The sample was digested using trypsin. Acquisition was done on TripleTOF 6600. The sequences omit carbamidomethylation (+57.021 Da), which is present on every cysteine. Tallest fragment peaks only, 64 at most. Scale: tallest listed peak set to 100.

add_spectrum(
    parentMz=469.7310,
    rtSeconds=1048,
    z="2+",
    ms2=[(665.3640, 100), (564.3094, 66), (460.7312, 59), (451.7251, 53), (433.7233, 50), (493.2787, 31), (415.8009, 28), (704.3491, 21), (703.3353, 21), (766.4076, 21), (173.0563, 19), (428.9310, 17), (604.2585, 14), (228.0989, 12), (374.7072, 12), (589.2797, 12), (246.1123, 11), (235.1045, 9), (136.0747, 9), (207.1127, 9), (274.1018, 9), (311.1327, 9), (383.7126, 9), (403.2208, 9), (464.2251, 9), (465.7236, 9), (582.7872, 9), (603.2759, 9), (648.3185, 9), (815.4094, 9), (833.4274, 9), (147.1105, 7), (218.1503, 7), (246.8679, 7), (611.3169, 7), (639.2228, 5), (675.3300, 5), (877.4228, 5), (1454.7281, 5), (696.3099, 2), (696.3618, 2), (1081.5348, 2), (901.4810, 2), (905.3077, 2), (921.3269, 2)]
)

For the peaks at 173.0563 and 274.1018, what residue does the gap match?
The spacing of 101.0455 matches threonine (T), whose residue mass is 101.0477.

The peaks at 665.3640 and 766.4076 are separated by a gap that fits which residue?
The residue mass of threonine (T) is 101.0477, which matches the gap of 101.0436.

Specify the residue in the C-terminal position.
The residue is lysine (K).

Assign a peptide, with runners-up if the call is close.
DGTTAFQAK
Conf.: 0.99

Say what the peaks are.
147.1105,y1
173.0563,b2
218.1503,y2
246.1123,a3
274.1018,b3
374.7072,y7-H2O^2
383.7126,y7^2
403.2208,y8-H2O^2
460.7312,prec-H2O^2
493.2787,y4
564.3094,y5
665.3640,y6
766.4076,y7

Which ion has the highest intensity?
m/z 665.3640 represents y6, namely the last 6 residues (TAFQAK), charge 1+.